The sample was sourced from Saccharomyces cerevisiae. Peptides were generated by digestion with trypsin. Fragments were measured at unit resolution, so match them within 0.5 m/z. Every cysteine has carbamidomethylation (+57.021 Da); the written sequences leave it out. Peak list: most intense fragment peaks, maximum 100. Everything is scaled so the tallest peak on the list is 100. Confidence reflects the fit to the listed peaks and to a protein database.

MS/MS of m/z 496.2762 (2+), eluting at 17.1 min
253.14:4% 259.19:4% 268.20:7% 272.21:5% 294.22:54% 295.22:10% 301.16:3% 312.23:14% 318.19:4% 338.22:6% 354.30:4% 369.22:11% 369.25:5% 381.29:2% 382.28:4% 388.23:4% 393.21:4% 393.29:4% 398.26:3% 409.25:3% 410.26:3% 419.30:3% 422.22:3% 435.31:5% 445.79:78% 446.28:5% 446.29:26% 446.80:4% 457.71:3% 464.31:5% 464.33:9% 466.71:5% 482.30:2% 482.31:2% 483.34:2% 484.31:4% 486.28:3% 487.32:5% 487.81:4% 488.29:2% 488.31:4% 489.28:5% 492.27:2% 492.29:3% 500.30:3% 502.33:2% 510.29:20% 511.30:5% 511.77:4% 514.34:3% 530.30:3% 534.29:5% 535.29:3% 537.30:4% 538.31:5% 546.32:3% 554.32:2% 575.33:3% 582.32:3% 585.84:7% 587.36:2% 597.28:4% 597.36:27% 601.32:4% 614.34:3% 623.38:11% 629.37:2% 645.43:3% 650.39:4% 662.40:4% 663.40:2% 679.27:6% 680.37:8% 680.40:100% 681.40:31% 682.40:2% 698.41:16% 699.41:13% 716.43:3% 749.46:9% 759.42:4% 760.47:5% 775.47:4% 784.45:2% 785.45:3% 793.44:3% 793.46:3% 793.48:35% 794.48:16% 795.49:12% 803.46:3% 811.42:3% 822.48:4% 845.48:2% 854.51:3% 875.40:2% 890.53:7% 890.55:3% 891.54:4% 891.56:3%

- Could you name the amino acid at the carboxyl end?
  K, that is, lysine.

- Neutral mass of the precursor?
  990.538 Da, from (m/z − 1.00728) × 2.

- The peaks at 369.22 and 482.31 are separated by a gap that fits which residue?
  The residue mass of leucine or isoleucine (L/I) is 113.08, which matches the gap of 113.09.

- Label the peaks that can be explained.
  294.22 is y2; 409.25 is y3; 510.29 is y4; 623.38 is y5; 680.40 is y6; 793.48 is y7; 890.53 is y8; 445.79 is y8(2+); 312.23 is b3; 369.22 is b4; 482.31 is b5; 698.41 is b7; 845.48 is b8; 492.29 is y4-H2O; 662.40 is y6-H2O; 775.47 is y7-H2O; 464.33 is b5-H2O; 511.30 is y4+i; 681.40 is y6+i; 794.48 is y7+i

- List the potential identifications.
  TPLGLTDFK (0.99)

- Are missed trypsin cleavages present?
  No missed cleavages.

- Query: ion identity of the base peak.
  It is y6 at m/z 680.40: the last 6 residues (GLTDFK), charge 1+.

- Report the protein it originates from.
  Very long-chain fatty acid transport protein (FAT1, P38225), residues 242 to 250.

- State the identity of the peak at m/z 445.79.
  The signal at m/z 445.79 corresponds to y8(2+), namely the last 8 residues (PLGLTDFK), charge 2+.